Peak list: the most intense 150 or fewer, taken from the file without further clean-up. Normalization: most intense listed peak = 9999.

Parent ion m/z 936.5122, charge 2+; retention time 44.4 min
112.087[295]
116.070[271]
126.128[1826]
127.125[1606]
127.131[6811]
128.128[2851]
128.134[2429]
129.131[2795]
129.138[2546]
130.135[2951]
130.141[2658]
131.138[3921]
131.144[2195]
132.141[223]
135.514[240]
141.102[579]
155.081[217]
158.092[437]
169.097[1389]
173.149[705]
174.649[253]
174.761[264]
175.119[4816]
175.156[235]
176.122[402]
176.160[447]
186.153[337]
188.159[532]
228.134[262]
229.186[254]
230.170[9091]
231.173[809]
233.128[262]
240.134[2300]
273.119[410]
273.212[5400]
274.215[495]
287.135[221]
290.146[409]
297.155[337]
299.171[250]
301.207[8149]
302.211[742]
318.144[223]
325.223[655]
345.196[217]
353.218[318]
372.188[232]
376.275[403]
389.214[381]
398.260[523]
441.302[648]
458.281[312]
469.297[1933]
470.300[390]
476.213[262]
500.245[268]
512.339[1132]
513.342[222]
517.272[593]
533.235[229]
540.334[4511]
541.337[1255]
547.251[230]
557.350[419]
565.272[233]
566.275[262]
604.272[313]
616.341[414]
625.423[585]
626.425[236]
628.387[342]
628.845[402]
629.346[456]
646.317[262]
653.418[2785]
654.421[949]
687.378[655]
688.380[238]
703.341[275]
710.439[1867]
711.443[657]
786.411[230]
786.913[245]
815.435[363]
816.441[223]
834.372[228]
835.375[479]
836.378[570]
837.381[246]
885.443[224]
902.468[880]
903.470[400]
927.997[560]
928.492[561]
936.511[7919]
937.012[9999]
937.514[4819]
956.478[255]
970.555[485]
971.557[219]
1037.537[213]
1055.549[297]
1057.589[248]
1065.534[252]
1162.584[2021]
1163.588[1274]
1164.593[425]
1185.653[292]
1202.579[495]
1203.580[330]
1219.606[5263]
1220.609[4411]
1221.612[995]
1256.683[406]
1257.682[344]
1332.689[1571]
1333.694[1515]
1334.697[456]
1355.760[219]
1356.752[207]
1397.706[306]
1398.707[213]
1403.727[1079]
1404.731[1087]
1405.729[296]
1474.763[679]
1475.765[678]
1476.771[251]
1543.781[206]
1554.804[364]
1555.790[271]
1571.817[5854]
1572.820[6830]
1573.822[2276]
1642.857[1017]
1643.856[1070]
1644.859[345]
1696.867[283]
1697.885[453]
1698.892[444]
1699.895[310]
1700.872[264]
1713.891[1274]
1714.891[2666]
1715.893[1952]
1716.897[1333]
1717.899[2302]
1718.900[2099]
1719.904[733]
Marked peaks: 175.119 (y_1 +R), 290.146 (y_2 +D), 389.214 (y_3 +V), 517.272 (y_4 +Q), 616.341 (y_5 +V), 687.378 (y_6 +A), 815.435 (y_7 +Q), 902.468 (y_8 +S), 1065.534 (y_9 +Y), 1162.584 (y_10 +P), 1219.606 (y_11 +G), 1332.689 (y_12 +I), 1403.727 (y_13 +A), 1474.763 (y_14 +A), 1571.817 (y_15 +P), 786.411 (y_15^2), 301.207 (b_1 +[TMT6plex]-A), 398.260 (b_2 +P), 469.297 (b_3 +A), 540.334 (b_4 +A), 653.418 (b_5 +I), 710.439 (b_6 +G), 970.555 (b_8 +PY), 1057.589 (b_9 +S), 1185.653 (b_10 +Q), 1256.683 (b_11 +A), 1355.760 (b_12 +V), 158.092 (y_1-17), 273.119 (y_2-17), 372.188 (y_3-17), 500.245 (y_4-17), 885.443 (y_8-17), 1202.579 (y_11-17), 273.212 (a_1), 441.302 (a_3), 512.339 (a_4), 625.423 (a_5), 927.997 (precursor-17^2), 936.511 (precursor^2), 141.102 (internal PA-28), 155.081 (internal GP), 169.097 (internal PA), 228.134 (internal VQ), 240.134 (internal PAA), 287.135 (internal SQA), 299.171 (internal QAV), 318.144 (internal GPY), 353.218 (internal PAAI), 476.213 (internal PYSQ), 547.251 (internal PYSQA), 646.317 (internal PYSQAV), 112.087 (imm(R-17)), 230.170 (cleaved tag), 126.128 (tag reporter), 127.125 (tag reporter), 127.131 (tag reporter), 128.128 (tag reporter), 128.134 (tag reporter), 129.131 (tag reporter), 129.138 (tag reporter), 130.135 (tag reporter), 130.141 (tag reporter), 131.138 (tag reporter), 131.144 (tag reporter), 132.141 (tag reporter M+1), 176.122 (y_1 M+1), 231.173 (cleaved tag M+1), 274.215 (a_1 M+1), 302.211 (b_1 M+1), 470.300 (b_3 M+1), 513.342 (a_4 M+1), 541.337 (b_4 M+1), 626.425 (a_5 M+1), 654.421 (b_5 M+1), 688.380 (y_6 M+1), 711.443 (b_6 M+1), 786.913 (y_15^2 M+1), 816.441 (y_7 M+1), 903.470 (y_8 M+1), 928.492 (precursor-17^2 M+1), 937.012 (precursor^2 M+1), 937.514 (precursor^2 M+2), 971.557 (b_8 M+1), 1163.588 (y_10 M+1), 1164.593 (y_10 M+2), 1203.580 (y_11-17 M+1), 1220.609 (y_11 M+1), 1221.612 (y_11 M+2), 1257.682 (b_11 M+1), 1333.694 (y_12 M+1), 1334.697 (y_12 M+2), 1356.752 (b_12 M+1), 1404.731 (y_13 M+1), 1405.729 (y_13 M+2), 1475.765 (y_14 M+1), 1476.771 (y_14 M+2), 1572.820 (y_15 M+1), 1573.822 (y_15 M+2)
Top hit: [TMT6plex]-APAAIGPYSQAVQVDR
Confidence: very strong
Next best: nothing close
Mods: a TMT 6/10/11-plex tag on the N-terminus
Molecular formula: C80[13C]4H135N22[15N]O25
Error: -0.3 ppm
Cleavages seen: 15 of 15
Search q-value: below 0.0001
Protein: 2-iminobutanoate/2-iminopropanoate deaminase (Rida, P52760)
Species: Mus musculus
Residues whose order the peaks leave open: none

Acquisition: organism=Mus musculus. The sample: strain: C57BL/6N; sex: male and female mixed in TMT set. The peptides come from proteins digested with trypsin. The mass spectrometer used was Orbitrap Exploris 240, with HCD as the fragmentation method.